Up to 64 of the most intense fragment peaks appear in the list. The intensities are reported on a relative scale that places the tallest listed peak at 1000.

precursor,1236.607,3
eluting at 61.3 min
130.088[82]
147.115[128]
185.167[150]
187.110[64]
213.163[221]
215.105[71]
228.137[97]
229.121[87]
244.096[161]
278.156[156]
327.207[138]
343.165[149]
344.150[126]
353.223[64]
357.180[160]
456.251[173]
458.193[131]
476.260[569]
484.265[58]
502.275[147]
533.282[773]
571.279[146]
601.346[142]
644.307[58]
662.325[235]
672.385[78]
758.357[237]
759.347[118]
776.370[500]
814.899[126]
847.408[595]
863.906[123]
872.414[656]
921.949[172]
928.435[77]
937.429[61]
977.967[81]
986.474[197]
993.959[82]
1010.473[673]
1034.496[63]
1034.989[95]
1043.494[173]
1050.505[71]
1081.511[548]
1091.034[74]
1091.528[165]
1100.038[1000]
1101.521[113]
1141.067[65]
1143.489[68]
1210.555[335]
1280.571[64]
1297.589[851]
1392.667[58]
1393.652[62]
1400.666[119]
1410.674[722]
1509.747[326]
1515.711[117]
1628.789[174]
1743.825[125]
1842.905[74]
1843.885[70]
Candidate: VLMSAVANAEHNYDLDVENLVISEAYANEGPTMK
Certainty: high, 99%
Modified residues: none; Elemental formula: C160H251N41O56S2; Calculated mass: 3706.7495 Da
Fragment annotation:
mz,ion
1100.038,b20++
1297.589,y12+
533.282,y5+
1410.674,y13+
1010.473,y9+
872.414,b16++
847.408,y8+
476.260,y4+
1081.511,y10+
776.370,y7+
1210.555,y11+
1509.747,y14+
758.357,b14++
662.325,y6+
213.163,b2+
986.474,b18++
1628.789,b15+
456.251,internal-VENL
1043.494,b19++
921.949,b17++
1091.528,b20-NH3++
244.096,internal-EN
357.180,internal-ENL
278.156,y2+
185.167,a2+
343.165,internal-VEN
502.275,b5+
601.346,b6+
327.207,internal-NLV
458.193,internal-DVEN
147.115,y1+
814.899,b15++
344.150,internal-DLD
1743.825,b16+
863.906,b16-NH3++
759.347,y7-NH3+
1515.711,b14+
228.137,internal-NL
1034.989,b19-NH3++
229.121,internal-DL
130.088,y1-NH3+
977.967,b18-NH3++
672.385,b7+
1091.034,b20-H2O++
1842.905,b17+
215.105,internal-DV
1141.067,b21-NH3++
187.110,internal-DV-CO
1280.571,y12-NH3+
1034.496,b19-H2O++
1393.652,y13-NH3+
484.265,b5-H2O+
1392.667,y13-H2O+

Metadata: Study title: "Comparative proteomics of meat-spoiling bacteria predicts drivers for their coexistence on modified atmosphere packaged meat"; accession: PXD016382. Experimental condition: material: bacterial cells; medium: meat simulation medium; time: exponential growth phase. The protease here was trypsin. How were the spectra acquired? On Q Exactive HF-X, using HCD.